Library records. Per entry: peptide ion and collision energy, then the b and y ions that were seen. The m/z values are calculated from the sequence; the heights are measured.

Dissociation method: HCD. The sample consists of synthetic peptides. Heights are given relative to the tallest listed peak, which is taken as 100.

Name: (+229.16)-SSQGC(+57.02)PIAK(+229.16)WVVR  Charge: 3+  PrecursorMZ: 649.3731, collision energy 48
175.119[100] "y1"
274.187[15] "y2"
317.202[37] "b1"
373.256[13] "y3"
404.234[42] "b2"
532.293[47] "b3"
559.335[16] "y4"
589.314[59] "b4"
599.387[7] "y8++"
679.402[3] "y9++"
694.392[8] "b9++"
749.345[48] "b5"
916.593[5] "y5"
959.482[6] "b7"
987.630[6] "y6"
1030.519[6] "b8"
1100.714[3] "y7"
1197.767[8] "y8"
1414.819[2] "y10"

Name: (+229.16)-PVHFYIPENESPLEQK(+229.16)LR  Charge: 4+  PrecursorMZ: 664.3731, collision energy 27
282.179[8] "b3++"
355.713[25] "b4++"
426.291[2] "b2"
437.245[58] "b5++"
493.787[39] "b6++"
556.853[2] "y7++"
556.975[49] "y12+++"
563.350[8] "b3"
594.670[5] "y13+++"
600.369[5] "y8++"
606.834[1] "b8++"
710.419[3] "b4"
721.912[8] "y10++"
786.433[6] "y11++"
834.960[100] "y12++"
873.482[6] "b5"
891.502[7] "y13++"
973.033[4] "y14++"
986.566[10] "b6"

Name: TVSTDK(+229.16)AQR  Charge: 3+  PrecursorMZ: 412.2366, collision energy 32
175.119[8] "y1"
201.123[7] "b2"
366.240[15] "y4++"
374.215[3] "y3"
423.753[4] "y5++"
474.277[7] "y6++"
517.793[100] "y7++"
567.327[6] "y8++"

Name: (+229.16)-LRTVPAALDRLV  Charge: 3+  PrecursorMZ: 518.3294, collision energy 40
118.086[12] "y1"
231.170[13] "y2"
250.181[53] "b2++"
300.705[47] "b3++"
343.254[16] "b1"
350.239[21] "b4++"
387.271[75] "y3"
398.766[20] "b5++"
427.758[19] "y8++"
434.284[43] "b6++"
469.803[83] "b7++"
499.355[4] "b2"
502.298[24] "y4"
526.345[37] "b8++"
583.858[100] "b9++"
600.403[6] "b3"
605.867[4] "y11++"
615.382[29] "y5"
686.420[57] "y6"
757.457[60] "y7"
854.509[92] "y8"
867.561[7] "b6"
938.598[15] "b7"
953.578[13] "y9"
1051.682[1] "b8"
1054.625[8] "y10"
1166.709[3] "b9"

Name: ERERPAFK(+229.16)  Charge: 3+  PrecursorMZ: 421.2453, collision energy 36
262.176[3] "y2++"
286.151[33] "b2"
346.221[7] "y4++"
370.196[5] "b6++"
376.276[100] "y1"
415.194[5] "b3"
424.271[14] "y5++"
443.730[12] "b7++"
488.793[40] "y6++"
523.344[79] "y2"
571.295[4] "b4"
594.381[25] "y3"
668.347[3] "b5"
691.434[30] "y4"
886.453[4] "b7"

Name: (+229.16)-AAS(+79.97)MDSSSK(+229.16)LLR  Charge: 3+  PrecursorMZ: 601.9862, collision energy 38
175.119[43] "y1"
288.203[3] "y2"
301.207[11] "b1"
372.244[7] "b2"
379.776[2] "y4++"
401.287[3] "y3"
423.292[4] "y5++"
466.808[5] "y6++"
510.324[100] "y7++"
567.838[4] "y8++"
633.358[9] "y9++"
702.336[1] "b9++"
758.878[2] "b10++"
785.310[2] "b5"
815.420[2] "b11++"

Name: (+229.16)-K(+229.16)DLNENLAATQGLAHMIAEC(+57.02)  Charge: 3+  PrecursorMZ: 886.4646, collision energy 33
179.048[24] "y1"
294.218[1] "b1++"
308.091[6] "y2"
351.731[40] "b2++"
379.128[9] "y3"
408.273[6] "b3++"
465.295[14] "b4++"
492.212[4] "y4"
529.816[29] "b5++"
586.837[100] "b6++"
587.428[3] "b1"
643.379[80] "b7++"
678.898[96] "b8++"
702.455[7] "b2"
714.417[69] "b9++"
760.312[11] "y6"
764.940[34] "b10++"
828.970[24] "b11++"
831.349[7] "y7"
857.480[90] "b12++"
914.022[53] "b13++"
929.582[4] "b4"
949.541[100] "b14++"
1001.454[7] "y9"
1018.070[10] "b15++"
1058.625[4] "b5"
1083.591[9] "b16++"
1140.133[6] "b17++"
1172.668[6] "b6"
1230.561[7] "y11"
1240.173[3] "b19++"
1285.752[6] "b7"
1356.789[6] "b8"
1372.635[6] "y13"
1427.826[4] "b9"

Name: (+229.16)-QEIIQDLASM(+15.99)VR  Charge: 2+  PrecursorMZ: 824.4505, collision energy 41
175.119[44] "y1"
274.187[18] "y2"
358.229[49] "b1"
487.271[100] "b2"
508.255[1] "y4"
579.292[1] "y5"
600.355[77] "b3"
692.376[4] "y6"
713.440[49] "b4"
841.498[18] "b5"
956.525[77] "b6"
1069.609[13] "b7"
1140.646[10] "b8"
1227.678[11] "b9"